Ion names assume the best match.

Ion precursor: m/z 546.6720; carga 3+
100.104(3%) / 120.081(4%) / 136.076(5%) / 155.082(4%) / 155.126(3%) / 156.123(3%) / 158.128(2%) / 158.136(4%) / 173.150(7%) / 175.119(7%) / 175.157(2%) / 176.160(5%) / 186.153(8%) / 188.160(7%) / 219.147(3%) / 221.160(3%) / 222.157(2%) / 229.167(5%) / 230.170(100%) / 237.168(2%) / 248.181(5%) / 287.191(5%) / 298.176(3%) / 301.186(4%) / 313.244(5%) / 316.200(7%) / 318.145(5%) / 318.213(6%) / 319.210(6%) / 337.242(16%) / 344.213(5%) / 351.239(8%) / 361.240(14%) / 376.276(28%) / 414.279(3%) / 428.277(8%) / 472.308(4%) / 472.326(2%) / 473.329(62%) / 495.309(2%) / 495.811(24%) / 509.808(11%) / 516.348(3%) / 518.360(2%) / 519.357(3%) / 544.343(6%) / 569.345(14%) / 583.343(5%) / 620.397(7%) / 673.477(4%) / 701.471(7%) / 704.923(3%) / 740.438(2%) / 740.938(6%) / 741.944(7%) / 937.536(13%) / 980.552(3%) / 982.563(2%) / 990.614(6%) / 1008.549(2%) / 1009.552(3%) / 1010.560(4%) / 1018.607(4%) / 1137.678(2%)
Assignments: Imm-F 120.081, Imm-Y 136.076, whole tag 230.170, y2++ 237.168, b1 287.191, int. PGY 318.145, b2 344.213, b3++ 351.239, y1 376.276, b5++ 428.277, y2 473.329, b6++ 509.808, b7++ 583.343, y3 620.397, a3 673.477, b3 701.471, y6 937.536, a6 990.614, b6 1018.607
Ranking:
1. (+229.16)-GGK(+229.16)PGYFPK(+229.16) [0.99]
Formula: C70[13C]12H127N14[15N]3O17
Error: +2.0 ppm
Backbone bonds with an ion: 7 of 8
Protein's organism: Emiliania huxleyi
Measured neutral mass: 1636.994 Da
Order not shown by the fragments: P4-G5

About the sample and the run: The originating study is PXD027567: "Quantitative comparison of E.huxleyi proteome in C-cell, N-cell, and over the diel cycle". The specimen is from Emiliania huxleyi. Digestion enzyme: trypsin. Mass spectrometer: Q Exactive HF. Fragmentation method: HCD.